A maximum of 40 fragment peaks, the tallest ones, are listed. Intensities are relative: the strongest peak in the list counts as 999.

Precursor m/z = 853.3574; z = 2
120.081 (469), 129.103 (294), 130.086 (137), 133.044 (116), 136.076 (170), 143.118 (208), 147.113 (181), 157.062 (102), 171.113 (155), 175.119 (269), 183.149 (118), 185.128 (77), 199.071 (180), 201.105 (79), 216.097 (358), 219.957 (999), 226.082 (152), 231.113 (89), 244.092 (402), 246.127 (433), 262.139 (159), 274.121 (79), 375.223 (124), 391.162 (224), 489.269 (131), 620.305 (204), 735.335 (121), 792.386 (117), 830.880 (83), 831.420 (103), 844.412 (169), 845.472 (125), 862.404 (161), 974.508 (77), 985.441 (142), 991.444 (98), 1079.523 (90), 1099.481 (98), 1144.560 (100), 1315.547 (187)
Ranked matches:
1. NEFSENSYDMNIDK, 0.99
PTMs: none
Elemental formula: C71H104N18O29S
Theoretical neutral mass: 1704.6937 Da
Mass error: +3.8 ppm
Share of listed intensity explained: 47%
Explained peaks: y1 at 147.113, y2 at 262.139, y3 at 375.223, y4 at 489.269, y5 at 620.305, y6 at 735.335, y8 at 985.441, y9 at 1099.481, y11 at 1315.547, b2 at 244.092, b3 at 391.162, y1-H2O at 129.103, y1-NH3 at 130.086, b2-H2O at 226.082, a2 at 216.097, Imm-F at 120.081, Imm-Y at 136.076

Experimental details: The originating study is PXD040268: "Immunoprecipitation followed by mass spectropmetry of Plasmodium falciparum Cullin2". The analysed material came from Plasmodium falciparum 3D7. Sample conditions: material: asexual blood-stage parasites (saponin-isolated); genotype: PfCullin-2-cDDHA knock-in (HA-tagged); treatment: bait PfCullin-2-HA; extract: anti-HA immunoprecipitate. Protein cleavage by trypsin. These are HCD spectra acquired on Q Exactive HF.